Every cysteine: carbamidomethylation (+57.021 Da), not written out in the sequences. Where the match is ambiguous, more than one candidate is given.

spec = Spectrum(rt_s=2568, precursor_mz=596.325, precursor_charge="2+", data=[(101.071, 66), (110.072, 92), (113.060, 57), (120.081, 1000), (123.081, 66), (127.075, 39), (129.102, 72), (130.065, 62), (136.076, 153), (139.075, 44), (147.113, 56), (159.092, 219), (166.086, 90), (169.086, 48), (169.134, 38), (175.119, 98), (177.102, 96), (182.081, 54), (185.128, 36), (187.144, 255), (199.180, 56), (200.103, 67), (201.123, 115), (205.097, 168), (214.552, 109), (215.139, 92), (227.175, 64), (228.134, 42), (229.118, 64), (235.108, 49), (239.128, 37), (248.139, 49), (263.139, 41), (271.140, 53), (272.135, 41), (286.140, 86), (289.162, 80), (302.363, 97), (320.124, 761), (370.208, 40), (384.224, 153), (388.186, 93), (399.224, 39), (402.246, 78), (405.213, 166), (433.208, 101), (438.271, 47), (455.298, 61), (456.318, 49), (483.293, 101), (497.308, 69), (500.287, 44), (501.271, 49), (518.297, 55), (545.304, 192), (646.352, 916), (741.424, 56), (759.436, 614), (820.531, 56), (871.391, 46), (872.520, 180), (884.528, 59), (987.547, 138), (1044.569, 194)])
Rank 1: FGDLLTE[Methyl]LNR
Est. probability: 90%
Modified residues: methylation on E7
Calculated mass: 1190.6295 Da
Precursor neutral mass: 1190.635 Da
Order taken from the database: none
Fragment assignments: 120.081 (imm(F)), 646.352 (y5), 320.124 (b3), 759.436 (y6), 187.144 (internal-LT-CO), 1044.569 (y9), 545.304 (y4), 872.520 (y7), 205.097 (b2), 405.213 (a4), 987.547 (y8), 201.123 (internal-DL-CO), 433.208 (b4), 175.119 (y1), 177.102 (a2), 215.139 (internal-LT), 286.140 (internal-GDL), 289.162 (y2), 402.246 (y3), 227.175 (internal-LL), 229.118 (internal-DL), 199.180 (internal-LL-CO), 741.424 (y6-H2O), 228.134 (internal-LN), 272.135 (y2-NH3), 399.224 (internal-GDLL)

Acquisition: The sample material stems from Legionella pneumophila. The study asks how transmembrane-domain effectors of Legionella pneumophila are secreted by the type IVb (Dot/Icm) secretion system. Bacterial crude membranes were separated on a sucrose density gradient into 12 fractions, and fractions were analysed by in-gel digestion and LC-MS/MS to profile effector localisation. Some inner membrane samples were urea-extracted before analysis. The proteins underwent trypsin digestion. Spectra were recorded on Q Exactive using HCD fragmentation.